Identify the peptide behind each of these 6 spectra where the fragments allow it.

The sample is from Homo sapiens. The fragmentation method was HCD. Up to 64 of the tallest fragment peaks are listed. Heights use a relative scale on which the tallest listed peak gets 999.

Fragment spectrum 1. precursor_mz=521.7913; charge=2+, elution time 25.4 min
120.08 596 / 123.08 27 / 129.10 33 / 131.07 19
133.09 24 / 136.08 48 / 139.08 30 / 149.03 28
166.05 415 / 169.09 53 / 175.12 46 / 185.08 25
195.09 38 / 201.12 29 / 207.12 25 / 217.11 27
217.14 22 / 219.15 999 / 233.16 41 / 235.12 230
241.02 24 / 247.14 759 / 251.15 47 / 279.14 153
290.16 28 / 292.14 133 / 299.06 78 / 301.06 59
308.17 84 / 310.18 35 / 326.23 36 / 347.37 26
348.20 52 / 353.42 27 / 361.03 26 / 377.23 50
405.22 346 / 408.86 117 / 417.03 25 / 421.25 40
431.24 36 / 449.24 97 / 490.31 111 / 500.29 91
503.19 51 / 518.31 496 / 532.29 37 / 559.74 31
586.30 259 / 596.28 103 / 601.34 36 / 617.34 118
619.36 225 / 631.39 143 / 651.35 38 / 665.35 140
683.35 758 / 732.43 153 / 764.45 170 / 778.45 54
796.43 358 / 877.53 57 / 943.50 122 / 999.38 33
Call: VFIPHGLIM(ox) - 99%
Mass error: -0.1 ppm
Taxon: Homo sapiens
Order not fixed by the main ion series: none
Fragment annotation:
120.08 596 <imm(F)> / 123.08 27 <none> / 129.10 33 <none> / 131.07 19 <none>
133.09 24 <none> / 136.08 48 <none> / 139.08 30 <none> / 149.03 28 <none>
166.05 415 <y(1)> / 169.09 53 <none> / 175.12 46 <none> / 185.08 25 <none>
195.09 38 <none> / 201.12 29 <none> / 207.12 25 <internal PH-CO> / 217.11 27 <none>
217.14 22 <none> / 219.15 999 <a(2)> / 233.16 41 <none> / 235.12 230 <internal PH>
241.02 24 <none> / 247.14 759 <b(2)> / 251.15 47 <none> / 279.14 153 <y(2)>
290.16 28 <none> / 292.14 133 <internal PHG> / 299.06 78 <none> / 301.06 59 <none>
308.17 84 <internal HGL> / 310.18 35 <none> / 326.23 36 <none> / 347.37 26 <none>
348.20 52 <internal IPH> / 353.42 27 <none> / 361.03 26 <none> / 377.23 50 <none>
405.22 346 <internal IPHG> / 408.86 117 <none> / 417.03 25 <none> / 421.25 40 <none>
431.24 36 <none> / 449.24 97 <y(4)> / 490.31 111 <none> / 500.29 91 <none>
503.19 51 <none> / 518.31 496 <internal PHGLI> / 532.29 37 <none> / 559.74 31 <none>
586.30 259 <y(5)> / 596.28 103 <none> / 601.34 36 <none> / 617.34 118 <none>
619.36 225 <y(6)-CH4SO> / 631.39 143 <none> / 651.35 38 <b(6)> / 665.35 140 <none>
683.35 758 <y(6)> / 732.43 153 <y(7)-CH4SO> / 764.45 170 <b(7)> / 778.45 54 <none>
796.43 358 <y(7)> / 877.53 57 <b(8)> / 943.50 122 <y(8)> / 999.38 33 <none>

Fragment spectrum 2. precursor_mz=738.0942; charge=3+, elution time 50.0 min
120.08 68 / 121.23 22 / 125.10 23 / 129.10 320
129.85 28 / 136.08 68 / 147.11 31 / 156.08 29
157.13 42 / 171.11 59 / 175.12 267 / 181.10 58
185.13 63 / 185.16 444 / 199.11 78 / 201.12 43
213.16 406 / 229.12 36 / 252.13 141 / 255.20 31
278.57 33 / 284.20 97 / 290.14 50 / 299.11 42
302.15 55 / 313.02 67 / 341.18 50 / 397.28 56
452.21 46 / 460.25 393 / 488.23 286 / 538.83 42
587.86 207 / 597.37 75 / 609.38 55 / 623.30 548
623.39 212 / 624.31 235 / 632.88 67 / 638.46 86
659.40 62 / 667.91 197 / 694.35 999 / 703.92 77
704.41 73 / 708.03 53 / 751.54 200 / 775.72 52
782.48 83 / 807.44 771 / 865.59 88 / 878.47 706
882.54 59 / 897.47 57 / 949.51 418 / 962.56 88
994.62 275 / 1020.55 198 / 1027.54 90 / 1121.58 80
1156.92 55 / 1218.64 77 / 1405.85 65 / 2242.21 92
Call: LKVLPIINEATAAAIAYGLDR - 90%
Mass error: -0.9 ppm
Taxon: Homo sapiens
Order not fixed by the main ion series: L1-A10, A16-Y17, G18-L19
Fragment annotation:
120.08 68 <none> / 121.23 22 <none> / 125.10 23 <none> / 129.10 320 <none>
129.85 28 <none> / 136.08 68 <imm(Y)> / 147.11 31 <none> / 156.08 29 <none>
157.13 42 <internal AI-CO> / 171.11 59 <internal GL> / 175.12 267 <y(1)> / 181.10 58 <none>
185.13 63 <internal AI> / 185.16 444 <internal VL-CO> / 199.11 78 <none> / 201.12 43 <internal LD-CO>
213.16 406 <internal VL> / 229.12 36 <internal LD> / 252.13 141 <none> / 255.20 31 <none>
278.57 33 <none> / 284.20 97 <none> / 290.14 50 <y(2)> / 299.11 42 <none>
302.15 55 <none> / 313.02 67 <none> / 341.18 50 <none> / 397.28 56 <none>
452.21 46 <none> / 460.25 393 <y(4)> / 488.23 286 <none> / 538.83 42 <none>
587.86 207 <b(11)-H2O 2+> / 597.37 75 <none> / 609.38 55 <none> / 623.30 548 <none>
623.39 212 <b(12)-H2O 2+> / 624.31 235 <none> / 632.88 67 <none> / 638.46 86 <none>
659.40 62 <b(13)-NH3 2+> / 667.91 197 <b(13) 2+> / 694.35 999 <y(6)> / 703.92 77 <none>
704.41 73 <none> / 708.03 53 <none> / 751.54 200 <none> / 775.72 52 <none>
782.48 83 <none> / 807.44 771 <y(7)> / 865.59 88 <none> / 878.47 706 <y(8)>
882.54 59 <none> / 897.47 57 <none> / 949.51 418 <y(9)> / 962.56 88 <none>
994.62 275 <none> / 1020.55 198 <y(10)> / 1027.54 90 <none> / 1121.58 80 <y(11)>
1156.92 55 <none> / 1218.64 77 <none> / 1405.85 65 <b(14)> / 2242.21 92 <none>

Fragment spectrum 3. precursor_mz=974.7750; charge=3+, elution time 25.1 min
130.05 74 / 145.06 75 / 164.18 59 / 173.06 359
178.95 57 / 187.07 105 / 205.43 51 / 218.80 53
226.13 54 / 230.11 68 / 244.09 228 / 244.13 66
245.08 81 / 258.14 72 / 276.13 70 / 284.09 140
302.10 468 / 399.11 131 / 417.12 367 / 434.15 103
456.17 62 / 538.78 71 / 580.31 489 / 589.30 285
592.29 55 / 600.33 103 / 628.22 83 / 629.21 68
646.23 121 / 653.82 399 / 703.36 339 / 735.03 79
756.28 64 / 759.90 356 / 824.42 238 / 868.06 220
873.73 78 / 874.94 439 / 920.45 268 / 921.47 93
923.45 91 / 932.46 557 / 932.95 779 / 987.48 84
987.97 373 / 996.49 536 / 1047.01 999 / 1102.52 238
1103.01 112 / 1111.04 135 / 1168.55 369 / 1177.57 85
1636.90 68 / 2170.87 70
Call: Q(deam)RDGEDQTQDTELVETRPAGDGTFQK - 75%; alternatively QRDGEDQTQDTELVETRPAGDGTFQK at M+1 - 15%
Deamidation and a 13C precursor both add about 1 Da.
Fragment annotation (best match):
130.05 74 <none> / 145.06 75 <internal DG-CO> / 164.18 59 <none> / 173.06 359 <internal DG>
178.95 57 <none> / 187.07 105 <internal GE> / 205.43 51 <none> / 218.80 53 <none>
226.13 54 <none> / 230.11 68 <internal QT> / 244.09 228 <internal DQ> / 244.13 66 <none>
245.08 81 <internal ED> / 258.14 72 <y(2)-NH3> / 276.13 70 <none> / 284.09 140 <internal DGE-H2O>
302.10 468 <internal DGE> / 399.11 131 <none> / 417.12 367 <internal DGED> / 434.15 103 <none>
456.17 62 <none> / 538.78 71 <y(10) 2+> / 580.31 489 <y(5)> / 589.30 285 <y(11) 2+>
592.29 55 <none> / 600.33 103 <none> / 628.22 83 <none> / 629.21 68 <none>
646.23 121 <none> / 653.82 399 <y(12) 2+> / 703.36 339 <y(13) 2+> / 735.03 79 <none>
756.28 64 <none> / 759.90 356 <y(14) 2+> / 824.42 238 <y(15) 2+> / 868.06 220 <none>
873.73 78 <none> / 874.94 439 <y(16) 2+> / 920.45 268 <y(9)> / 921.47 93 <none>
923.45 91 <y(17)-H2O 2+> / 932.46 557 <y(17) 2+> / 932.95 779 <y(17) 2+ isotope> / 987.48 84 <y(18)-H2O 2+>
987.97 373 <y(18)-NH3 2+> / 996.49 536 <y(18) 2+> / 1047.01 999 <y(19) 2+> / 1102.52 238 <y(20)-NH3 2+>
1103.01 112 <none> / 1111.04 135 <y(20) 2+> / 1168.55 369 <y(21) 2+> / 1177.57 85 <none>
1636.90 68 <none> / 2170.87 70 <none>

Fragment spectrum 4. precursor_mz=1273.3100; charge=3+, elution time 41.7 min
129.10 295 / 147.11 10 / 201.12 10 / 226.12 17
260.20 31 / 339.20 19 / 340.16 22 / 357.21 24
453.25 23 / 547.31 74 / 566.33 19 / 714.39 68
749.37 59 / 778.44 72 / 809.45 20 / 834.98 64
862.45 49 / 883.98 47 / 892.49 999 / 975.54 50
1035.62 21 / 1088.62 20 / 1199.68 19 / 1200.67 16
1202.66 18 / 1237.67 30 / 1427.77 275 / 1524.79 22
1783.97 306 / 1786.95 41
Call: IC(cam)EGIRHMHQMYILHLDLKPENILC(cam)VNRDAK at M+1 - 25%; alternatively ISKSGLEKNSLIYELFSVMVHSGSAAGGHYYAC(cam)IK at M+1 - 15%; alternatively IC(cam)EGIRHMHQMYILHLDLKPENILC(cam)VN(deam)RDAK - 15%; alternatively IC(cam)EGIRHMHQMYILHLDLKPEN(deam)ILC(cam)VNRDAK - 10%
Fragment annotation (best match):
129.10 295 <y(1)-H2O> / 147.11 10 <y(1)> / 201.12 10 <y(2)-NH3> / 226.12 17 <none>
260.20 31 <none> / 339.20 19 <none> / 340.16 22 <none> / 357.21 24 <none>
453.25 23 <none> / 547.31 74 <none> / 566.33 19 <none> / 714.39 68 <none>
749.37 59 <none> / 778.44 72 <none> / 809.45 20 <none> / 834.98 64 <none>
862.45 49 <none> / 883.98 47 <y(15)-H2O 2+> / 892.49 999 <none> / 975.54 50 <none>
1035.62 21 <none> / 1088.62 20 <none> / 1199.68 19 <none> / 1200.67 16 <none>
1202.66 18 <none> / 1237.67 30 <none> / 1427.77 275 <none> / 1524.79 22 <none>
1783.97 306 <none> / 1786.95 41 <none>

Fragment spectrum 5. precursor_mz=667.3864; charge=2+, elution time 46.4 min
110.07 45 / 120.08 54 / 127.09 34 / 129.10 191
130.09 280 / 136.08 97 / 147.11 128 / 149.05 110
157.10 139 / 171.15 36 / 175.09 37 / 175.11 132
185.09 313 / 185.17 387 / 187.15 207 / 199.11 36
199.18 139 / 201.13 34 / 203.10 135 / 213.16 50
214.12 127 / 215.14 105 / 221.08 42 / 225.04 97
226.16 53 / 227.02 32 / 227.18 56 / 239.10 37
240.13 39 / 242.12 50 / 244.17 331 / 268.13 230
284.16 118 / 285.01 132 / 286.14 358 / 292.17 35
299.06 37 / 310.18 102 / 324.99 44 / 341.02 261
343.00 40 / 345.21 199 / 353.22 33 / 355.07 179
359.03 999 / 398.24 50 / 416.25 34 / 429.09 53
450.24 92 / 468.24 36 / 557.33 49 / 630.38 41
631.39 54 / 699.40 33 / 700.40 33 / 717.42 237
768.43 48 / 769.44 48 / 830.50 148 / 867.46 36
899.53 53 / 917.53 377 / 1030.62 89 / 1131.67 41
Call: TTTLSLSTLATPK - 99%
Mass error: +6.1 ppm
Taxon: Homo sapiens
Order not fixed by the main ion series: T8-L9
Fragment annotation:
110.07 45 <none> / 120.08 54 <none> / 127.09 34 <none> / 129.10 191 <y(1)-H2O>
130.09 280 <y(1)-NH3> / 136.08 97 <none> / 147.11 128 <y(1)> / 149.05 110 <none>
157.10 139 <none> / 171.15 36 <none> / 175.09 37 <none> / 175.11 132 <a(2)>
185.09 313 <b(2)-H2O> / 185.17 387 <none> / 187.15 207 <none> / 199.11 36 <none>
199.18 139 <none> / 201.13 34 <none> / 203.10 135 <b(2)> / 213.16 50 <none>
214.12 127 <none> / 215.14 105 <none> / 221.08 42 <none> / 225.04 97 <none>
226.16 53 <y(2)-H2O> / 227.02 32 <none> / 227.18 56 <none> / 239.10 37 <none>
240.13 39 <none> / 242.12 50 <none> / 244.17 331 <y(2)> / 268.13 230 <none>
284.16 118 <none> / 285.01 132 <none> / 286.14 358 <b(3)-H2O> / 292.17 35 <none>
299.06 37 <none> / 310.18 102 <none> / 324.99 44 <none> / 341.02 261 <none>
343.00 40 <none> / 345.21 199 <y(3)> / 353.22 33 <none> / 355.07 179 <none>
359.03 999 <none> / 398.24 50 <y(4)-H2O> / 416.25 34 <y(4)> / 429.09 53 <none>
450.24 92 <none> / 468.24 36 <none> / 557.33 49 <y(11)-H2O 2+> / 630.38 41 <y(6)>
631.39 54 <none> / 699.40 33 <y(7)-H2O> / 700.40 33 <y(7)-NH3> / 717.42 237 <y(7)>
768.43 48 <none> / 769.44 48 <none> / 830.50 148 <y(8)> / 867.46 36 <none>
899.53 53 <y(9)-H2O> / 917.53 377 <y(9)> / 1030.62 89 <y(10)> / 1131.67 41 <y(11)>

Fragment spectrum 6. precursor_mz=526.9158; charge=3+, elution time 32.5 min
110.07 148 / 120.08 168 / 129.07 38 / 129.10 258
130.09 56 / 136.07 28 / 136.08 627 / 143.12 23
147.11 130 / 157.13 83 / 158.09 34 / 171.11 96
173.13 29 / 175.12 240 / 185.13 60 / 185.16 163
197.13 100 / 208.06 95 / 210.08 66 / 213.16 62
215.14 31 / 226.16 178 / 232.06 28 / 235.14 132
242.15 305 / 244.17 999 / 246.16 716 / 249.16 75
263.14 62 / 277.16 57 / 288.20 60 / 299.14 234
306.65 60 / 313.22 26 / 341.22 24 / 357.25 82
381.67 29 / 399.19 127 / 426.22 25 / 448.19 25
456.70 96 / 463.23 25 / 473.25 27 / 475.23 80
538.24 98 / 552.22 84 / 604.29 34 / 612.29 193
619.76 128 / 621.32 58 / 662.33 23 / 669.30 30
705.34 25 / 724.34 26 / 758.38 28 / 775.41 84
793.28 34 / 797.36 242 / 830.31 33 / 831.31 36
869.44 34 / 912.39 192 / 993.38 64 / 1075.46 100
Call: GAIVYYDGQHNDAR - 99%
Mass error: +2.1 ppm
Taxon: Homo sapiens
Order not fixed by the main ion series: G1-A2, G8-Q9, N11-D12
Fragment annotation:
110.07 148 <imm(H)> / 120.08 168 <none> / 129.07 38 <b(2)> / 129.10 258 <none>
130.09 56 <none> / 136.07 28 <none> / 136.08 627 <imm(Y)> / 143.12 23 <none>
147.11 130 <none> / 157.13 83 <internal AI-CO> / 158.09 34 <y(1)-NH3> / 171.11 96 <none>
173.13 29 <none> / 175.12 240 <y(1)> / 185.13 60 <internal AI> / 185.16 163 <internal IV-CO>
197.13 100 <none> / 208.06 95 <none> / 210.08 66 <none> / 213.16 62 <internal IV>
215.14 31 <none> / 226.16 178 <none> / 232.06 28 <none> / 235.14 132 <internal VY-CO>
242.15 305 <b(3)> / 244.17 999 <none> / 246.16 716 <y(2)> / 249.16 75 <none>
263.14 62 <internal VY> / 277.16 57 <none> / 288.20 60 <none> / 299.14 234 <none>
306.65 60 <y(5) 2+> / 313.22 26 <a(4)> / 341.22 24 <b(4)> / 357.25 82 <none>
381.67 29 <none> / 399.19 127 <y(7) 2+> / 426.22 25 <none> / 448.19 25 <y(8)-NH3 2+>
456.70 96 <y(8) 2+> / 463.23 25 <none> / 473.25 27 <none> / 475.23 80 <y(4)>
538.24 98 <y(9) 2+> / 552.22 84 <none> / 604.29 34 <none> / 612.29 193 <y(5)>
619.76 128 <y(10) 2+> / 621.32 58 <none> / 662.33 23 <none> / 669.30 30 <y(11) 2+>
705.34 25 <none> / 724.34 26 <none> / 758.38 28 <none> / 775.41 84 <none>
793.28 34 <none> / 797.36 242 <y(7)> / 830.31 33 <none> / 831.31 36 <none>
869.44 34 <none> / 912.39 192 <y(8)> / 993.38 64 <none> / 1075.46 100 <y(9)>